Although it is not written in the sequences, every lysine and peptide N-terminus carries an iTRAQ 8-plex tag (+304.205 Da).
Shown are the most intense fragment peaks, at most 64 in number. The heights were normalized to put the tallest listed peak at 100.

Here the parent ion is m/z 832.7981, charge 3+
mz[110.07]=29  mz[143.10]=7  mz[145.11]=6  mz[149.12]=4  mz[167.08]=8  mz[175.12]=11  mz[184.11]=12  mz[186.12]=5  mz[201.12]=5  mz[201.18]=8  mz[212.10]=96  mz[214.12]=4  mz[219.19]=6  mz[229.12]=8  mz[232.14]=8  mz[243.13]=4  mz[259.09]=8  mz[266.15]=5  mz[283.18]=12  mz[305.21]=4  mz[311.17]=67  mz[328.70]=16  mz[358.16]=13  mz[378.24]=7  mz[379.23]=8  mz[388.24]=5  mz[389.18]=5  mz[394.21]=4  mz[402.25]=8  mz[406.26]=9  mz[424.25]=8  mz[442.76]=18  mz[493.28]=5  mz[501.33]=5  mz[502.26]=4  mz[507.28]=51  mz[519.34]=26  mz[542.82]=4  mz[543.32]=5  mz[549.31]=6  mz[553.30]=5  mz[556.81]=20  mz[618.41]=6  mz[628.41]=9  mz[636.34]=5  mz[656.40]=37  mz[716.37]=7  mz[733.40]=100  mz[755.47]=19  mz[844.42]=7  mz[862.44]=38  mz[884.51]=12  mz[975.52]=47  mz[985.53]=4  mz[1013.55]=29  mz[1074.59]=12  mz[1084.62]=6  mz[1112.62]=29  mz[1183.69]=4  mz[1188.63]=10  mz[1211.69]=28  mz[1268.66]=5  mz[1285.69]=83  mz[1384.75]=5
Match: TLHVEEVVPNVIEPSFGIGR
Match confidence: 99%
PTMs: only the fixed ones
Formula: C106[13C]7H182N29[15N]O33
Theoretical neutral mass: 2495.3691 Da
Error: +1.4 ppm
Share of listed intensity explained: 91%
Bonds covered: 18 of 19
Protein's organism: Acanthochromis polyacanthus
Labelled peaks: 175.12 (y1 +R); 232.14 (y2 +G); 402.25 (y4 +GI); 549.31 (y5 +F); 636.34 (y6 +S); 733.40 (y7 +P); 862.44 (y8 +E); 975.52 (y9 +I); 1074.59 (y10 +V); 1188.63 (y11 +N); 1285.69 (y12 +P); 1384.75 (y13 +V); 406.26 (b1 +T); 519.34 (b2 +L); 656.40 (b3 +H); 328.70 (b3++); 755.47 (b4 +V); 378.24 (b4++); 884.51 (b5 +E); 442.76 (b5++); 1013.55 (b6 +E); 507.28 (b6++); 1112.62 (b7 +V); 556.81 (b7++); 1211.69 (b8 +V); 716.37 (y7-NH3); 844.42 (y8-H2O); 1268.66 (y12-NH3); 501.33 (b2-H2O); 628.41 (a3); 1084.62 (a7); 1183.69 (a8); 184.11 (int. PN-CO); 186.12 (int. NV-CO); 201.12 (int. VE-CO); 212.10 (int. PN); 214.12 (int. NV); 229.12 (int. VE); 243.13 (int. IE); 259.09 (int. EE); 311.17 (int. VPN); 358.16 (int. VEE); 389.18 (int. PSFG); 424.25 (int. PNVI); 502.26 (int. PSFGI); 553.30 (int. PNVIE); 110.07 (imm(H)); 305.21 (intact tag)

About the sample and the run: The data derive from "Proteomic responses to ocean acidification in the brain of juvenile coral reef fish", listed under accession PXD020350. The sample was sourced from Acanthochromis polyacanthus. Recorded for this sample: material: whole brain; time: juvenile, 5 weeks old; extract: protein, tryptic peptides, SCX fractionated; mixed channels: control and elevated CO2 (short-term, long-term, inter-generational) for sensitive and tolerant parental phenotypes. Enzyme used for proteolysis: trypsin. These spectra were measured on Q Exactive HF.